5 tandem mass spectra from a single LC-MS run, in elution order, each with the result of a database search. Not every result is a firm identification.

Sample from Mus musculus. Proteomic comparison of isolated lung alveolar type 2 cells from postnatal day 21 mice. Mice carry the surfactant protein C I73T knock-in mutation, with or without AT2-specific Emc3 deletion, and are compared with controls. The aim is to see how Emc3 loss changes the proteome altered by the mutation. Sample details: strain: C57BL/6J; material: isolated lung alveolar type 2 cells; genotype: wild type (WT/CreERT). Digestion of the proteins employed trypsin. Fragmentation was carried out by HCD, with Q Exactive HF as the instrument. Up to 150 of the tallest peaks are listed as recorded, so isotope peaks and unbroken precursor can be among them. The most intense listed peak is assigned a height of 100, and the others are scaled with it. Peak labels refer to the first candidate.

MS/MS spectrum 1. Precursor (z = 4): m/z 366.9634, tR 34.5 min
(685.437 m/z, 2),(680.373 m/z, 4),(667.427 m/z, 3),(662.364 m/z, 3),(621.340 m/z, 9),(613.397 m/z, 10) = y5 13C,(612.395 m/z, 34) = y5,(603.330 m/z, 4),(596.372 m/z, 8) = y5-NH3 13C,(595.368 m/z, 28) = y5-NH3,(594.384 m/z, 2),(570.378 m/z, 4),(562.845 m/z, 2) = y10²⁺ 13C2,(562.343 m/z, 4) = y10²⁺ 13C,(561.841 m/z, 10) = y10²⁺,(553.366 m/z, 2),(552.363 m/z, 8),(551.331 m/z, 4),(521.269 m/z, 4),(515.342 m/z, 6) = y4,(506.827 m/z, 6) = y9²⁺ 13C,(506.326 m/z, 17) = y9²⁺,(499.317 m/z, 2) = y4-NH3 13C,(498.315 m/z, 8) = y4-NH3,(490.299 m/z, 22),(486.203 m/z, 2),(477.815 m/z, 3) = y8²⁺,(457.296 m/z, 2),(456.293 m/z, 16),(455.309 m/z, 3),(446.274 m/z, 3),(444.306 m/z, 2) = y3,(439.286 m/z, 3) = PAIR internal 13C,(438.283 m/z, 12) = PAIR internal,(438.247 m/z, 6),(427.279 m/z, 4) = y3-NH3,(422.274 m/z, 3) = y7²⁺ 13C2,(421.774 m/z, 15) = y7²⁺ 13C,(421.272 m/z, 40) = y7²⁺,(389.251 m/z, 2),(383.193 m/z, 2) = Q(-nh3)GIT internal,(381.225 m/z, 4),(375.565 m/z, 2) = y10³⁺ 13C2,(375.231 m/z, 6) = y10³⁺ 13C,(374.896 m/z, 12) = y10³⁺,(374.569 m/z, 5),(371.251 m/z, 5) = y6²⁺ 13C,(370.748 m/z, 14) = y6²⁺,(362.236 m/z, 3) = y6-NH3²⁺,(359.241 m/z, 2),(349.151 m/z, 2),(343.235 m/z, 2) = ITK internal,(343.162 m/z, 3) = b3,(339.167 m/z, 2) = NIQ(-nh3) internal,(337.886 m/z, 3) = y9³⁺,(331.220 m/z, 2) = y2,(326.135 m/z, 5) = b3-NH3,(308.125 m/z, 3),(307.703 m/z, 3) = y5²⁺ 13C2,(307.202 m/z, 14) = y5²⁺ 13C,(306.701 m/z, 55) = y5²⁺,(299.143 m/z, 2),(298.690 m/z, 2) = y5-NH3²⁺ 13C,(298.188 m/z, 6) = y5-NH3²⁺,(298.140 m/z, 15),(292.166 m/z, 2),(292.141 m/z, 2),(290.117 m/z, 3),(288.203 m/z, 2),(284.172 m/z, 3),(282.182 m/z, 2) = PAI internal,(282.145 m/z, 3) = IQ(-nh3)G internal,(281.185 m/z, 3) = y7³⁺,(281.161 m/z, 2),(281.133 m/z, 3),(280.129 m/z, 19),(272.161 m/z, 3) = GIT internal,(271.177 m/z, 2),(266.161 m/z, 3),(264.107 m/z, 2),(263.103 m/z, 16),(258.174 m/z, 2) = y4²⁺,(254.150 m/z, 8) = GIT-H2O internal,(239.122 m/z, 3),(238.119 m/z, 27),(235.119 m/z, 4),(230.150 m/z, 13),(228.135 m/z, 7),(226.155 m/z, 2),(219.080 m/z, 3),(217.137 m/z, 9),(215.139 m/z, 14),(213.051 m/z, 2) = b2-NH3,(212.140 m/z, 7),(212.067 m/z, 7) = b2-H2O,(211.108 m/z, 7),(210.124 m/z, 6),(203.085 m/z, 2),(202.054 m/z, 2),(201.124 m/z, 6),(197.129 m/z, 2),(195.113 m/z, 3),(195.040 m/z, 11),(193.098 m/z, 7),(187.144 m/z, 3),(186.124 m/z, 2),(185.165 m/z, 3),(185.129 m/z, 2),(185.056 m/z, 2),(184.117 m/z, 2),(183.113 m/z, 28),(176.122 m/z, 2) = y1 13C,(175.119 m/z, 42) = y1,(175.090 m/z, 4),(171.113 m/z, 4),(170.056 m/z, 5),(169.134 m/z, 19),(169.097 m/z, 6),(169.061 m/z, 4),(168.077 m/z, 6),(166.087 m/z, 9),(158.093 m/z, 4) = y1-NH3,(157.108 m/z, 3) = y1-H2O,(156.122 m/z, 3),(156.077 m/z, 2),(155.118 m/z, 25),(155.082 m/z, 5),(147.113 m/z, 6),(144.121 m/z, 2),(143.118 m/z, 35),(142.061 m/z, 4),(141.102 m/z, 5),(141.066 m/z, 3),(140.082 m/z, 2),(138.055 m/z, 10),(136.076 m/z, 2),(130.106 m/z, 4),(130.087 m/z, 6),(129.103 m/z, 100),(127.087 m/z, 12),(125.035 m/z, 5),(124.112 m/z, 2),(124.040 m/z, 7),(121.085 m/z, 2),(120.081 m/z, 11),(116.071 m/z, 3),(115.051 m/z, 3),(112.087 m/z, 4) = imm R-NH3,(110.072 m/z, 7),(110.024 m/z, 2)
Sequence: DNIQ(-nh3)GITKPAIRR
Estimated probability: 65%
Not ruled out: DN(-nh3)IQGITKPAIRR (confidence 10%)

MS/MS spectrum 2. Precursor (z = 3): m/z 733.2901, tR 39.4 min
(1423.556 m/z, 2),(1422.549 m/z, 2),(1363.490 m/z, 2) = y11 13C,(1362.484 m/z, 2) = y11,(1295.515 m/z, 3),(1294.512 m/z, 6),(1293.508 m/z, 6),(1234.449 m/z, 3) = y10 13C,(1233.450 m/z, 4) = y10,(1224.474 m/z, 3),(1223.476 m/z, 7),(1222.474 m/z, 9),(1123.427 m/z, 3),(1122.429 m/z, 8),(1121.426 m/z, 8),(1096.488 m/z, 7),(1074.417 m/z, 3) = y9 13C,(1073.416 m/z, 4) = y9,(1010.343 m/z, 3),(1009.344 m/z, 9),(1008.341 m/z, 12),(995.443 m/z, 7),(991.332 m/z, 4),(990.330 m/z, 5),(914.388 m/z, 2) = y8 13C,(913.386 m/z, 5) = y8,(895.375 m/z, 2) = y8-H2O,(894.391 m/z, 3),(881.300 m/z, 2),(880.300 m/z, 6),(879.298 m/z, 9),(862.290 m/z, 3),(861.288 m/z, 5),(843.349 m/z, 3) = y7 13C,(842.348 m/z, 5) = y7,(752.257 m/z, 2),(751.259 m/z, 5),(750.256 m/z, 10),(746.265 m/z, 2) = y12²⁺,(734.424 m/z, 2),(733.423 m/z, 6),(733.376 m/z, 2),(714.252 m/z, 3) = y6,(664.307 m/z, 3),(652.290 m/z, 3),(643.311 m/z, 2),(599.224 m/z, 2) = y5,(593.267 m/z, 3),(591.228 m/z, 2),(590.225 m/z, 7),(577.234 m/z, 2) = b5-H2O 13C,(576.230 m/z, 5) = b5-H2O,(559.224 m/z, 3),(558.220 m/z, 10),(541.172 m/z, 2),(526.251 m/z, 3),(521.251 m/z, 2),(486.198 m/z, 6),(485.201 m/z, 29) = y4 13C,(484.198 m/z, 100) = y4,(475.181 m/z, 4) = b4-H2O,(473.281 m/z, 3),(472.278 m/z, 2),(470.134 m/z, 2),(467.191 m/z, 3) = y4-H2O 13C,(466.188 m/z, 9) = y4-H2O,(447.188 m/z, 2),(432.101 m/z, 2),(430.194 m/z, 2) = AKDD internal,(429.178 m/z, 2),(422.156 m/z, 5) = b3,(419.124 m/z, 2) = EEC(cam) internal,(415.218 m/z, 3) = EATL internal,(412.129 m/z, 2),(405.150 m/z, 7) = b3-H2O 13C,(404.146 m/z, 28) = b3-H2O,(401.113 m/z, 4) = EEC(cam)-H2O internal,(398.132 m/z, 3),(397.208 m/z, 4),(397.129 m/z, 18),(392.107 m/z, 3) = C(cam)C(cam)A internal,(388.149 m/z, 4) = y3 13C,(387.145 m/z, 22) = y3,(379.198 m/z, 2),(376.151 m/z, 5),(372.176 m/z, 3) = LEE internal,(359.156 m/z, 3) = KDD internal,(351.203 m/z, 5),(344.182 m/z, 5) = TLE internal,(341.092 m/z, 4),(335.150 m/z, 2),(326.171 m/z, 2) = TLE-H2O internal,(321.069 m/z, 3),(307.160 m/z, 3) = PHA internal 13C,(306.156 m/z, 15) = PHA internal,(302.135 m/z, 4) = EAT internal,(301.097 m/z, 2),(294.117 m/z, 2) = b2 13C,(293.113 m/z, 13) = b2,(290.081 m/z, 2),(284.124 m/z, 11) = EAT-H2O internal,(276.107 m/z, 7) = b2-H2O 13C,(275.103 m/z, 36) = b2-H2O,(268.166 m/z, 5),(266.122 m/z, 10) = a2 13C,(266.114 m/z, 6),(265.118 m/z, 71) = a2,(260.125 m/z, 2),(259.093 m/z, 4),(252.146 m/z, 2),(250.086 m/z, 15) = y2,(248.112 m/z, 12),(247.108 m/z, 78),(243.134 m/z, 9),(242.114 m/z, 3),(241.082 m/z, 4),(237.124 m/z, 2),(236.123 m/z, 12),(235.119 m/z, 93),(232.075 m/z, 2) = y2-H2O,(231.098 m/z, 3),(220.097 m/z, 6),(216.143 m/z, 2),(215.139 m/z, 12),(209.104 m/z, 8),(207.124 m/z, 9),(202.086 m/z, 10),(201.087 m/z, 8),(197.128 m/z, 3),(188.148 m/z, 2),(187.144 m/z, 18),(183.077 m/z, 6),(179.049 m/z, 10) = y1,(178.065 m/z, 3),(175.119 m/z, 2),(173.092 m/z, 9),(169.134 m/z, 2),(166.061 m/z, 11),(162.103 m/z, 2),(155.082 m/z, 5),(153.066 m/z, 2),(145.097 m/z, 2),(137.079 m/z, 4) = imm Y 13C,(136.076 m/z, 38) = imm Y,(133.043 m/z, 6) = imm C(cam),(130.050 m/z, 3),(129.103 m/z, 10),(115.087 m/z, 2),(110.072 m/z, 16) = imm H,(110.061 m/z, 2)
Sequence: EYEATLEEC(cam)C(cam)AKDDPHAC(cam)
Estimated probability: 99%
Intensity explained: 46% | Source protein: Albumin (ALB, P02769)

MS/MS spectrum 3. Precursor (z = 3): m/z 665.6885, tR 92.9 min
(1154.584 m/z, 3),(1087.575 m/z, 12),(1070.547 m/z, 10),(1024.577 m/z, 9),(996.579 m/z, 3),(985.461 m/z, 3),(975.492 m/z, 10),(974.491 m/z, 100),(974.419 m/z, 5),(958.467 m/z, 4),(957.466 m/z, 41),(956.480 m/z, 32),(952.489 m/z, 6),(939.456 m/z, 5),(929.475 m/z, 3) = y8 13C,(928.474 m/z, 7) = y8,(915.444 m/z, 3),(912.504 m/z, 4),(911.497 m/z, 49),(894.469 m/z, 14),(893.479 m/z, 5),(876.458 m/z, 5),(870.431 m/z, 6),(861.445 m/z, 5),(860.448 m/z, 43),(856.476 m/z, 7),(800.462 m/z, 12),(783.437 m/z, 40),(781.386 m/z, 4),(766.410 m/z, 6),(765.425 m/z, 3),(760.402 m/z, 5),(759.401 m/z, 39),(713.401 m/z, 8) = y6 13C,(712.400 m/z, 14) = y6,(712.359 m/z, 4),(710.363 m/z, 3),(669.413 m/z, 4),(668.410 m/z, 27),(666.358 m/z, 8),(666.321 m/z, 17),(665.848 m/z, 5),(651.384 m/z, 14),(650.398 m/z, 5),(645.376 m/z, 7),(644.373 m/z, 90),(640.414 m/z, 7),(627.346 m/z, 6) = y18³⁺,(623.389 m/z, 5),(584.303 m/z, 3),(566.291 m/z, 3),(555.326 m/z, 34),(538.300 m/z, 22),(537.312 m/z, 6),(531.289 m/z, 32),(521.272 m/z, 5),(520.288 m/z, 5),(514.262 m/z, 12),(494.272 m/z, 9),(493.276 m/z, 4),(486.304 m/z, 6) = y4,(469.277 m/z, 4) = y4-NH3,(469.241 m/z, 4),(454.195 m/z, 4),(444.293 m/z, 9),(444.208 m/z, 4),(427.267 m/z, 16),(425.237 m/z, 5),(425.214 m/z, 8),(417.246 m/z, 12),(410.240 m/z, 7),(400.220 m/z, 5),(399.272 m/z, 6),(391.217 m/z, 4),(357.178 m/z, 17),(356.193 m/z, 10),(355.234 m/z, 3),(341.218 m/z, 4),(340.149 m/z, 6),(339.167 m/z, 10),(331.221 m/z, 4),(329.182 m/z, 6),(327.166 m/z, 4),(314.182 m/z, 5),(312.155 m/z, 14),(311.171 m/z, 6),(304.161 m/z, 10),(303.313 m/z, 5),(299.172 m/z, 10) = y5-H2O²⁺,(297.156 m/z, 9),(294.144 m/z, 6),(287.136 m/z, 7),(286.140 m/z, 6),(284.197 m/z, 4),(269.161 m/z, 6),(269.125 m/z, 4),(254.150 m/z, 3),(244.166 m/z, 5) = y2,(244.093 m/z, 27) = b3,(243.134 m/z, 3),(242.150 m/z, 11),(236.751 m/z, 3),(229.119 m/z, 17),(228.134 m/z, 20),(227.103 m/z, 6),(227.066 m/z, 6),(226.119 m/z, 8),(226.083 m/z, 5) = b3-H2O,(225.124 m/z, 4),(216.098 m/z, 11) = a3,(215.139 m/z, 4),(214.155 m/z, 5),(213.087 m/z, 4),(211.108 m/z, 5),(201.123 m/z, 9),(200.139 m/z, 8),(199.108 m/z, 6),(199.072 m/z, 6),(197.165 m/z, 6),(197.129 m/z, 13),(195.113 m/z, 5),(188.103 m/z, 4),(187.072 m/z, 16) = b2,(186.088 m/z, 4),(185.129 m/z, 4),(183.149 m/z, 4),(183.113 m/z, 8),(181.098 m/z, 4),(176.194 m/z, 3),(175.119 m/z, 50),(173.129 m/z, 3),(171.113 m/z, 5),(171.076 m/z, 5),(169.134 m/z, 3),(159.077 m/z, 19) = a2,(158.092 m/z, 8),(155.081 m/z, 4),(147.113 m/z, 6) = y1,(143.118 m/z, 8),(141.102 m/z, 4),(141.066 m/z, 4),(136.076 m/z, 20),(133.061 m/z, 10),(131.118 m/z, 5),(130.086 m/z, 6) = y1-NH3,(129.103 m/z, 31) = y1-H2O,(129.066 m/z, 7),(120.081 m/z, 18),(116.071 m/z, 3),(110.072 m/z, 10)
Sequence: DAGEGLLAVQITDPEGK(cam)PK
Estimated probability: 40%

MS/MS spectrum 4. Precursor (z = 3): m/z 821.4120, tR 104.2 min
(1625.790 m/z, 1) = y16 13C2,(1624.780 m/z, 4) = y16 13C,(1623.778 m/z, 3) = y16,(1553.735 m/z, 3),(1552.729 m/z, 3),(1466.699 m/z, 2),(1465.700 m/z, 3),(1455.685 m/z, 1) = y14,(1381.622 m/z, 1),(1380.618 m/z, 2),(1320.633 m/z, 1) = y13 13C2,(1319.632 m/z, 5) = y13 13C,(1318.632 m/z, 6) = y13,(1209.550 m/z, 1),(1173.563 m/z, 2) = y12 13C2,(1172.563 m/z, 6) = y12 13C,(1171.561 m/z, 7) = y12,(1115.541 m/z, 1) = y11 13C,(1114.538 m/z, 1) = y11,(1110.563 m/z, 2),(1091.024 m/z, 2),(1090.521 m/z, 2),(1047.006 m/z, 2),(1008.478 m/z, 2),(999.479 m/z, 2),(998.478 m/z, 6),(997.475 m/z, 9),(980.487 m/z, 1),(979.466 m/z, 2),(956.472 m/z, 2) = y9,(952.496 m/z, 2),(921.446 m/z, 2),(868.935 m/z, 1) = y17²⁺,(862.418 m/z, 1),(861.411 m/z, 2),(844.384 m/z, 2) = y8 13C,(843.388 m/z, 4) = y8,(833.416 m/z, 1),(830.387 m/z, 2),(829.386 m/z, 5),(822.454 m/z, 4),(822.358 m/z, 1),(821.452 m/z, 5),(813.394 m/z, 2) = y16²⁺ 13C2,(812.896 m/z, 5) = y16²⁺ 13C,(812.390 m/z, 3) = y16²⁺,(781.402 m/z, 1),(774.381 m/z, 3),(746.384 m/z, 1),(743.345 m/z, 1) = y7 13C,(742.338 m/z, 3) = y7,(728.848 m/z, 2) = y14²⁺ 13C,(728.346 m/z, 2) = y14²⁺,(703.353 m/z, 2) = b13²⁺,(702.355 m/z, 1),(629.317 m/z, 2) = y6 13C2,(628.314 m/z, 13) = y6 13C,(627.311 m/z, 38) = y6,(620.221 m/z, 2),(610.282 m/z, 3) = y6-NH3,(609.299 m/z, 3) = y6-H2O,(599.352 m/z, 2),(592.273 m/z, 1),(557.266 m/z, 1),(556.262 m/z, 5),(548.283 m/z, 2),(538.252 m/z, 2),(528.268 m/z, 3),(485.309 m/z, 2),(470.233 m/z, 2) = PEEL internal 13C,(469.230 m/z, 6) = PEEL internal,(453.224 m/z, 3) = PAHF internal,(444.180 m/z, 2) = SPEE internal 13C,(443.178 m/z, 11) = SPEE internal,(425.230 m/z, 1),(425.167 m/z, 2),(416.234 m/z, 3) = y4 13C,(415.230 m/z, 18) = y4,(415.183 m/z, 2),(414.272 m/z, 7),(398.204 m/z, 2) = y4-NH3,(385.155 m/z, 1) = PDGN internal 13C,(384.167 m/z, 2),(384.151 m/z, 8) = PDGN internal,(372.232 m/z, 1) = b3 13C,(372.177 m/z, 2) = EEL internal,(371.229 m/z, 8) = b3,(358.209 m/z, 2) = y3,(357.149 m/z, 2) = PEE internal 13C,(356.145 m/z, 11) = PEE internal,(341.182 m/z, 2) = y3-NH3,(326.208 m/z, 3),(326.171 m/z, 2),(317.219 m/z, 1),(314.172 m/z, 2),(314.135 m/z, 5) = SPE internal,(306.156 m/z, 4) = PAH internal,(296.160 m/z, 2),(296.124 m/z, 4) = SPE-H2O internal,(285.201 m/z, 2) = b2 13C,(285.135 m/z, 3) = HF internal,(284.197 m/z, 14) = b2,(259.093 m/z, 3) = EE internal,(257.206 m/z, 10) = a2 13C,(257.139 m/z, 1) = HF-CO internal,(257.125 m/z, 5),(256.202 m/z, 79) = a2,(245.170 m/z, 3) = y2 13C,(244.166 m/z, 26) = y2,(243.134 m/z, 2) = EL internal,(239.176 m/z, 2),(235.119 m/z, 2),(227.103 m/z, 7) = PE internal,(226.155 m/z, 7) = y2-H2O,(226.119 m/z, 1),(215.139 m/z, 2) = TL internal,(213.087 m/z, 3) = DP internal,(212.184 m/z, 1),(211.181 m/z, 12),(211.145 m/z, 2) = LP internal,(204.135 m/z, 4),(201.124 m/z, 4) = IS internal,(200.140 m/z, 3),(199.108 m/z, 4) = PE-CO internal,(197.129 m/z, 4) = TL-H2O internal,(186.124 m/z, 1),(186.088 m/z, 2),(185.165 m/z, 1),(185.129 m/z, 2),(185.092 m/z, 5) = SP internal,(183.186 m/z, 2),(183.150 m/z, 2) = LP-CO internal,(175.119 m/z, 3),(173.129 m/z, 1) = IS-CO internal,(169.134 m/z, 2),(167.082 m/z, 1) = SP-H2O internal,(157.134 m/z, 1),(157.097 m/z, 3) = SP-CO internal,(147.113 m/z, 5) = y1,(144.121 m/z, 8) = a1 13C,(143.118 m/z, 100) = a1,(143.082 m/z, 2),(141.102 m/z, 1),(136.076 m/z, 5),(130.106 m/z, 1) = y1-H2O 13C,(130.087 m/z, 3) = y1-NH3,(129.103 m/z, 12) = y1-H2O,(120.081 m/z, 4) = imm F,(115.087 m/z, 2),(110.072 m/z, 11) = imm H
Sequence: (cam)-LISPEELPAHFGGTLTDPDGNPK
Estimated probability: 70%

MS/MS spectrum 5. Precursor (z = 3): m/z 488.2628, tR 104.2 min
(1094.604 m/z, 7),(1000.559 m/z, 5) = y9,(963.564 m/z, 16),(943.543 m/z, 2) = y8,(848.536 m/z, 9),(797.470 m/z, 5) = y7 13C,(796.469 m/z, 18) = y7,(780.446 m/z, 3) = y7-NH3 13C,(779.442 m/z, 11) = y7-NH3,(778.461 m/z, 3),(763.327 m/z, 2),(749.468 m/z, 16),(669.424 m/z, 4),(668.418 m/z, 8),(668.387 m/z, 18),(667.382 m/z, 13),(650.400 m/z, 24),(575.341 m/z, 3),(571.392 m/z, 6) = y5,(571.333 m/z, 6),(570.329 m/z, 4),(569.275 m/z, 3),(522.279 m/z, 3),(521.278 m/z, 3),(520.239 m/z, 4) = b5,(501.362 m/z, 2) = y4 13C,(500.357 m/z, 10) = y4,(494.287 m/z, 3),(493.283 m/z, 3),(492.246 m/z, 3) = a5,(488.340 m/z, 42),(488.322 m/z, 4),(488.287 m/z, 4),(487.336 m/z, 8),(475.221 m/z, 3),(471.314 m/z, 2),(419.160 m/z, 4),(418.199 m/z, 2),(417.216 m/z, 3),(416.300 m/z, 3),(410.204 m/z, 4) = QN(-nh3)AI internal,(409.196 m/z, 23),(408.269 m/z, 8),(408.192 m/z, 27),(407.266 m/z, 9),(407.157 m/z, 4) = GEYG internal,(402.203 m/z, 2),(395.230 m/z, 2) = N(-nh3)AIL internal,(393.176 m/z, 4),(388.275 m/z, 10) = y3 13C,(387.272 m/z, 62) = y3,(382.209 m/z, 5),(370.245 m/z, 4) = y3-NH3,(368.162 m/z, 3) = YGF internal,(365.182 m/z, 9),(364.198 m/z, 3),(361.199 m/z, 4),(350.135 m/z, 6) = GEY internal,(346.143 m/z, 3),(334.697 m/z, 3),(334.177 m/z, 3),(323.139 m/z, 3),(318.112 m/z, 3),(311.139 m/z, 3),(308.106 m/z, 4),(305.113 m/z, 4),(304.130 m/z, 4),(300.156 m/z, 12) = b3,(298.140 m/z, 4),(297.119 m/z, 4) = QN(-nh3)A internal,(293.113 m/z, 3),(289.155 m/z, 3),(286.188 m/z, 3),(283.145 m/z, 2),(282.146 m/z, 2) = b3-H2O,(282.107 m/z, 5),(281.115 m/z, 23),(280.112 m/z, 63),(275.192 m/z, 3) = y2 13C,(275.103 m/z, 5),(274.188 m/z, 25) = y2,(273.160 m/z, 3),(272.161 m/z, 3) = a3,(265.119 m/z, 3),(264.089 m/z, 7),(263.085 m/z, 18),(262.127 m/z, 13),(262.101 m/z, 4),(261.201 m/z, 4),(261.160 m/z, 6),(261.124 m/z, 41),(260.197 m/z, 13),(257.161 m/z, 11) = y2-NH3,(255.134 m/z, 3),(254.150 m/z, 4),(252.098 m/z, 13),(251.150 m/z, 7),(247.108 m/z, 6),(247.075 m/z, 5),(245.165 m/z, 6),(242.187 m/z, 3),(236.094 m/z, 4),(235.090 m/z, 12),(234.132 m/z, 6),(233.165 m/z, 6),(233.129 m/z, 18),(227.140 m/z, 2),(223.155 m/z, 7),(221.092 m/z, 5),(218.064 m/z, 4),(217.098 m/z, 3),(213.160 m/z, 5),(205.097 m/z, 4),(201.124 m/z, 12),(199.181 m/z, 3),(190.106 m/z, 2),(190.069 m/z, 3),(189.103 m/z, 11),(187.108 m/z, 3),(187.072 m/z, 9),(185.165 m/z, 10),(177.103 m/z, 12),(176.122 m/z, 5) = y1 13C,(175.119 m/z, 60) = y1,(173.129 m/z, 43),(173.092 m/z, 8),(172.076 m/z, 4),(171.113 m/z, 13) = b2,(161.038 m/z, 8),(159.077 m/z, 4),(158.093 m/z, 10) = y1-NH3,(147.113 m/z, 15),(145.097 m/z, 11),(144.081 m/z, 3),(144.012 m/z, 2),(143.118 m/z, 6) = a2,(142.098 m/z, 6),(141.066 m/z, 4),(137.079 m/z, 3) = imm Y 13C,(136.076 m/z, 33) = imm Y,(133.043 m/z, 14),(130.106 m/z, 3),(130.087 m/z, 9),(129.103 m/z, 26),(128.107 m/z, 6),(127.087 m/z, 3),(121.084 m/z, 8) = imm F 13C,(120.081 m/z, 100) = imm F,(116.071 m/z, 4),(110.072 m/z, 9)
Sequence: LGEYGFQN(-nh3)AILVR
Estimated probability: 55%
Not ruled out: LGEYGFQ(-nh3)NAILVR (confidence 10%); LGEYGFQ(-nh3)NALIVR (confidence 10%)